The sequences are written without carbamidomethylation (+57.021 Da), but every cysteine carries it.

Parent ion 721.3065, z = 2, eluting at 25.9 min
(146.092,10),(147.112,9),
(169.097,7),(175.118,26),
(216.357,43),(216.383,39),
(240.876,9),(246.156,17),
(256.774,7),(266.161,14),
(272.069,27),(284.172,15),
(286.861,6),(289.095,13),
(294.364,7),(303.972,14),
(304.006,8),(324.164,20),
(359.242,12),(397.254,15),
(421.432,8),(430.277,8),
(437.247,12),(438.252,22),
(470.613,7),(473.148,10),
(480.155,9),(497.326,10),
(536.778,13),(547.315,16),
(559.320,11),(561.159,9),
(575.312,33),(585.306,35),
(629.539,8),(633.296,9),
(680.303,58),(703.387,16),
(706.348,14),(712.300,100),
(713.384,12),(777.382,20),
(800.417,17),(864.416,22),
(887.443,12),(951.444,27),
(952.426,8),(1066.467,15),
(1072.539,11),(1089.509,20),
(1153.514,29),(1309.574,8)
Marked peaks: 175.118 y1; 246.156 y2; 272.069 b2-NH3; 289.095 b2; 359.242 y3; 430.277 y4; 473.148 b4-H2O; 559.320 y5; 561.159 b5-NH3; 706.348 y6; 712.300 prec-H2O++; 777.382 y7; 800.417 y8-CH4SO; 864.416 y8; 951.444 y9; 1066.467 y10; 1089.509 y11-CH4SO; 1153.514 y11
Putative peptide: QCSDSSAM[+15.9949]EALAR (prob. 99%)
PTMs: oxidation on M8
Error: +0.8 ppm
Intensity explained: 43%
Taxon: Bos taurus
Neutral mass: 1440.598 Da

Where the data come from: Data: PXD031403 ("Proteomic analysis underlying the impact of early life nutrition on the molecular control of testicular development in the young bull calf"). The sample was prepared from Bos taurus. Testis tissue homogenized, digested with PreOmics iST kit; label-free DDA on Q Exactive HF-X with M-Class UPLC, C18 column, 85 min gradient. Recorded for this sample: material: testes parenchyma. Cleaved with trypsin. Fragmentation type: HCD.